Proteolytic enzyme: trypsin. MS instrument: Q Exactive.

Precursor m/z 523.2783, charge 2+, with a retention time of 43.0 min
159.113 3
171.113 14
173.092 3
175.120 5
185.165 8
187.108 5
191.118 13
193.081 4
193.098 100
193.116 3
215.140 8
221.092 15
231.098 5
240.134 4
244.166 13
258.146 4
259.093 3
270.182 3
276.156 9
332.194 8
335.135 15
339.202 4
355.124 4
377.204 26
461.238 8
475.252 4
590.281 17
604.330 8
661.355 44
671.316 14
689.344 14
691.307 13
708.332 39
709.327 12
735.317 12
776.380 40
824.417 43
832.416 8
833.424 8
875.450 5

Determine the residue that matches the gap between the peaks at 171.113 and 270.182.
The peaks are 99.069 apart, matching valine (V) with residue mass 99.068.

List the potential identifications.
GLVSVEEGGAK
Confidence: confident, 99%

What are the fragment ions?
b2 171.11, y3-NH3 258.15, b3 270.18, y4 332.19, b4-H2O 339.20, y5 461.24, y6 590.28, y7 689.34, y8 776.38, y9 875.45

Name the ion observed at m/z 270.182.
The ion observed at m/z 270.182 is b3. It represents the first 3 residues (GLV), charge 1+.

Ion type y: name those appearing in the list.
y4, y5, y6, y7, y8 and y9.

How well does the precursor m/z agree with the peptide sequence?
Error -3.0 ppm vs. calculated m/z 523.2798.